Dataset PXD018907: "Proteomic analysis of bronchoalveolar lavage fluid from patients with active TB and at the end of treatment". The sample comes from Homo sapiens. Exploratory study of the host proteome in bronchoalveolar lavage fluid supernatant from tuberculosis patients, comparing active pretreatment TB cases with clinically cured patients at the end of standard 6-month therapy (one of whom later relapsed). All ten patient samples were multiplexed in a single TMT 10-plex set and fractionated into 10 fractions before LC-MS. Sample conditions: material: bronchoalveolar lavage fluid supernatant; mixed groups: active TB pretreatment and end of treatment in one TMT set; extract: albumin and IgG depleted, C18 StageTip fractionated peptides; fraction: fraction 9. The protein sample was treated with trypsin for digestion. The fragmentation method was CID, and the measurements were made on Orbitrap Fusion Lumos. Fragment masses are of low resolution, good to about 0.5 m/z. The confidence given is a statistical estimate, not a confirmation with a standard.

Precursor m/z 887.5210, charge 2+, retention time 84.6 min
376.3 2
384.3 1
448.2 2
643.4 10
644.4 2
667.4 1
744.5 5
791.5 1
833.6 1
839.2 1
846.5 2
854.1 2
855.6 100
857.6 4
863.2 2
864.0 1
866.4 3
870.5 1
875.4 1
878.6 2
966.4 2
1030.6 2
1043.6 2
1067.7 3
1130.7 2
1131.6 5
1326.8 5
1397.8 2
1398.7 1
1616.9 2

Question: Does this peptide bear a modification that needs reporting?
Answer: Yes. Modification entry: a TMT 6/10/11-plex tag on the N-terminus, oxidation on M1 and a TMT 6/10/11-plex tag on K12.

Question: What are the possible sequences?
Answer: (tmt)-M(ox)APVSWITPGLK(tmt)
Match confidence: 99%

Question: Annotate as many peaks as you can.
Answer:
y1	376.3
b2	448.2
y4	643.4
y5	744.5
y6	857.6
prec-H2O 2+	878.6
b7	1030.6
y8	1130.7
b8	1131.6
y10	1326.8
y11	1397.8

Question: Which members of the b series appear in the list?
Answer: b2, b7 and b8.

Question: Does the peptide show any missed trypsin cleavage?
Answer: None were missed.

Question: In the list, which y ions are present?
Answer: y1, y4, y5, y6, y8, y10 and y11.

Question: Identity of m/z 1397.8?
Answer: m/z: 1397.8 | Ion: y11 | Description: the last 11 residues (APVSWITPGLK), charge 1+